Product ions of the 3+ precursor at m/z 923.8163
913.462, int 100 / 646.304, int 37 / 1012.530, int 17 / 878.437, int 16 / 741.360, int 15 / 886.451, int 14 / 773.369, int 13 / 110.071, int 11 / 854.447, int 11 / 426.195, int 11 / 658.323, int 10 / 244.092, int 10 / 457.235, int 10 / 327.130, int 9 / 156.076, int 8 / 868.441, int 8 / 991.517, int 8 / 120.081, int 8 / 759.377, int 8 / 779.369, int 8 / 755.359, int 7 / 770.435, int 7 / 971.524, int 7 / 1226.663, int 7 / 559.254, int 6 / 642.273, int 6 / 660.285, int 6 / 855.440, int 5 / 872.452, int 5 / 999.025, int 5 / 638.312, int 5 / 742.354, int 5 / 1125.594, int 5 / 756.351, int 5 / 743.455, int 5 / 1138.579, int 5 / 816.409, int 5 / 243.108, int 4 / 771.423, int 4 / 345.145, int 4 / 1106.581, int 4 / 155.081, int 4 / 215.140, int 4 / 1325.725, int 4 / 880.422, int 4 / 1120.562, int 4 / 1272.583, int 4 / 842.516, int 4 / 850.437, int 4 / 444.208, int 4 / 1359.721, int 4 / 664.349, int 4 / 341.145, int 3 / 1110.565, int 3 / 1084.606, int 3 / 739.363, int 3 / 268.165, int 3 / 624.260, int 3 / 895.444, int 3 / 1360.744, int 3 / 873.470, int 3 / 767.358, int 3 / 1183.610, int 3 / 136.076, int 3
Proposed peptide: NETVSEILPSTC[+57.0215]IVTLVPGIPTGDEK
P(correct): 0.99
Modifications: carbamidomethylation on C12
Formula: C120H201N29O43S
Calculated mass: 2768.4154 Da
Precursor mass error: +4.2 ppm
Bonds covered: 12 of 25
Organism: Homo sapiens
Order not shown by the fragments: N1-E2, S5-E6, P9-I13, T15-L16, G19-I20, P21-K26
Ion assignments:
913.462, int 100 "y(9)" / 646.304, int 37 "y(6)" / 1012.530, int 17 "y(10)" / 878.437, int 16 "unknown" / 741.360, int 15 "unknown" / 886.451, int 14 "b(8)" / 773.369, int 13 "b(7)" / 110.071, int 11 "unknown" / 854.447, int 11 "unknown" / 426.195, int 11 "b(4)-H2O" / 658.323, int 10 "internal PSTC[+57.0215]IV" / 244.092, int 10 "b(2)" / 457.235, int 10 "y(9)++" / 327.130, int 9 "b(3)-H2O" / 156.076, int 8 "unknown" / 868.441, int 8 "b(8)-H2O" / 991.517, int 8 "unknown" / 120.081, int 8 "unknown" / 759.377, int 8 "unknown" / 779.369, int 8 "unknown" / 755.359, int 7 "b(7)-H2O" / 770.435, int 7 "unknown" / 971.524, int 7 "unknown" / 1226.663, int 7 "y(12)" / 559.254, int 6 "internal PSTC[+57.0215]I" / 642.273, int 6 "b(6)-H2O" / 660.285, int 6 "b(6)" / 855.440, int 5 "unknown" / 872.452, int 5 "unknown" / 999.025, int 5 "y(19)++" / 638.312, int 5 "unknown" / 742.354, int 5 "y(7)-NH3" / 1125.594, int 5 "unknown" / 756.351, int 5 "unknown" / 743.455, int 5 "unknown" / 1138.579, int 5 "unknown" / 816.409, int 5 "y(8)" / 243.108, int 4 "unknown" / 771.423, int 4 "unknown" / 345.145, int 4 "b(3)" / 1106.581, int 4 "unknown" / 155.081, int 4 "internal PG" / 215.140, int 4 "internal TL" / 1325.725, int 4 "y(13)" / 880.422, int 4 "unknown" / 1120.562, int 4 "unknown" / 1272.583, int 4 "unknown" / 842.516, int 4 "unknown" / 850.437, int 4 "unknown" / 444.208, int 4 "b(4)" / 1359.721, int 4 "unknown" / 664.349, int 4 "unknown" / 341.145, int 3 "unknown" / 1110.565, int 3 "unknown" / 1084.606, int 3 "unknown" / 739.363, int 3 "unknown" / 268.165, int 3 "internal PGI" / 624.260, int 3 "unknown" / 895.444, int 3 "y(9)-H2O" / 1360.744, int 3 "unknown" / 873.470, int 3 "unknown" / 767.358, int 3 "unknown" / 1183.610, int 3 "unknown" / 136.076, int 3 "unknown"

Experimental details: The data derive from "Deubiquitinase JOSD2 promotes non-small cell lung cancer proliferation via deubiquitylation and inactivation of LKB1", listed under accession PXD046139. The sample originates from Homo sapiens. Experimental condition: material: cell lysate affinity pull-down. Peptides were generated by digestion with trypsin. Mass spectrometer Q Exactive Plus, fragmentation HCD.